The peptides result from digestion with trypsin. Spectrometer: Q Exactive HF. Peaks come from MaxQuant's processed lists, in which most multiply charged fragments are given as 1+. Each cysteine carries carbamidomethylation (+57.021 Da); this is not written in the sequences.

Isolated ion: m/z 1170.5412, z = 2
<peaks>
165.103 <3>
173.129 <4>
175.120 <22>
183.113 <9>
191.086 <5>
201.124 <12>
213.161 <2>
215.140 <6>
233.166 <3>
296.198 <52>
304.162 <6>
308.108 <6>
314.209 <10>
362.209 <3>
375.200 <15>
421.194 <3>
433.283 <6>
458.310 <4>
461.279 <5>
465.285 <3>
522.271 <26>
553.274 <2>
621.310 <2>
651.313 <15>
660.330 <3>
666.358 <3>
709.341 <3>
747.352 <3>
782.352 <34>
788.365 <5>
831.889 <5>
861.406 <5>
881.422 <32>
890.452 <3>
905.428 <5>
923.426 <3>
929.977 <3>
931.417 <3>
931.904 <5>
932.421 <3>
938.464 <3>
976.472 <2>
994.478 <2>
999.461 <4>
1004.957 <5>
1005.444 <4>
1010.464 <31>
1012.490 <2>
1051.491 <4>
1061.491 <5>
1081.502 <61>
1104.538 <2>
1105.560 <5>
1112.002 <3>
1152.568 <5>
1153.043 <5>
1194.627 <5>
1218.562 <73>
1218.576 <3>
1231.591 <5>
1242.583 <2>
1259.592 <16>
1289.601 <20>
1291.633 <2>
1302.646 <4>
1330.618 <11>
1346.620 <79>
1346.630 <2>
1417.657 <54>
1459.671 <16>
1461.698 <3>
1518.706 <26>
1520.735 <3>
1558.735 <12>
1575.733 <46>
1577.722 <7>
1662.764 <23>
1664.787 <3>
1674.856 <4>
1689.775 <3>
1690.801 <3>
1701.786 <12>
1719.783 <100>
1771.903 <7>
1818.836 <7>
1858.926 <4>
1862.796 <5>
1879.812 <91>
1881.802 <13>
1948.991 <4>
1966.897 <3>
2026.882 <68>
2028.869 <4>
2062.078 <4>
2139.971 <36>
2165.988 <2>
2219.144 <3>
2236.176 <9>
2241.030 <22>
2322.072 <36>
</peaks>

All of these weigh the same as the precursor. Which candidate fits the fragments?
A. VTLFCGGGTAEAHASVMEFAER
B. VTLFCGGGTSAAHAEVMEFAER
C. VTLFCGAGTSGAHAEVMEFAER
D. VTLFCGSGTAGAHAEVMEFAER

Candidate D.

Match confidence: 99%
Labelled peaks: y1 (175.120), y2 (304.162), y3 (375.200), y4 (522.271), y5 (651.313), y6 (782.352), y7 (881.422), y8 (1010.464), y9 (1081.502), y10 (1218.562), y11 (1289.601), y12 (1346.620), y13 (1417.657), y13++ (709.341), y14 (1518.706), y15 (1575.733), y15++ (788.365), y16 (1662.764), y16++ (831.889), y17 (1719.783), y18 (1879.812), y19 (2026.882), y20 (2139.971), y21 (2241.030), b2 (201.124), b3 (314.209), b4 (461.279), b5 (621.310), b9 (923.426), b10 (994.478), b11 (1051.491), b13 (1259.592), b14 (1330.618), b15 (1459.671), b16 (1558.735), b17 (1689.775), b18 (1818.836), b21 (2165.988), y17-H2O (1701.786), y18-NH3 (1862.796), y18-NH3++ (931.904), y20-H2O++ (1061.491), y21-H2O++ (1112.002), b2-H2O (183.113), b3-H2O (296.198), b7-H2O (747.352), b9-H2O (905.428), a2 (173.129), a4 (433.283), a13 (1231.591), TL internal (215.140), FC internal (308.108), TLF internal (362.209), LFC internal (421.194)